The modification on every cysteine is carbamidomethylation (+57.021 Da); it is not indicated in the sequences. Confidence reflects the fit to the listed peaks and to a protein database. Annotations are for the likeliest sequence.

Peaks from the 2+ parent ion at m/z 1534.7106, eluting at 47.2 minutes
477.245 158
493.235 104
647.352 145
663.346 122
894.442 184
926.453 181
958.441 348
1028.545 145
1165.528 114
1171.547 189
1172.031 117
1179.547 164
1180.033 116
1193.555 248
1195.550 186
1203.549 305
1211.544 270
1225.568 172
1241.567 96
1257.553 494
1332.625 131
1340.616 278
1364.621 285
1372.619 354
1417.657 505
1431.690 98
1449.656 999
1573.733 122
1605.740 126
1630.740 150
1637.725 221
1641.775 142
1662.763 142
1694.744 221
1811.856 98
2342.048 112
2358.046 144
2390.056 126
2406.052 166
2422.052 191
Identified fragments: 1449.66 y31 2+, 1257.55 y13, 1372.62 y29 2+, 958.44 y10, 1211.54 y25 2+, 1637.73 y17, 1694.74 y18, 2422.05 y25, 477.25 int PGPPGA, 647.35 b8, 1431.69 b16, 1811.86 b20
Candidate: GLPGPPGAP(+15.99)GPQGFQGPPGEP(+15.99)GEP(+15.99)GASGP(+15.99)MGPR (long shot); GLPGPPGAP(+15.99)GPQGFQGPPGEP(+15.99)GEP(+15.99)GASGPMGP(+15.99)R (long shot); GLPGPP(+15.99)GAPGPQGFQGPPGEP(+15.99)GEP(+15.99)GASGP(+15.99)MGPR (long shot); GLPGPPGAP(+15.99)GPQGFQGPPGEP(+15.99)GEP(+15.99)GASGPM(+15.99)GPR (long shot)

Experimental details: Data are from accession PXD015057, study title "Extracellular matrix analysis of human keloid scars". The sample was sourced from Homo sapiens. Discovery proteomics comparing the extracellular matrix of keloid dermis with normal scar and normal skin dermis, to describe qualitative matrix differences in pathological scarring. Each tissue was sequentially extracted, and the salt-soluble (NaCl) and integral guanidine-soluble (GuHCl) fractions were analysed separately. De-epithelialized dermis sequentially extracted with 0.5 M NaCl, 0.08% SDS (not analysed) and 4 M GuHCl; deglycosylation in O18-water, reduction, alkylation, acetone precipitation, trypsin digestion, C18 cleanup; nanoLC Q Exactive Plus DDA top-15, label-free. Conditions of this sample: material: dermis (de-epithelialized skin); extract: 4 M guanidine hydrochloride (integral ECM fraction). Enzyme: trypsin.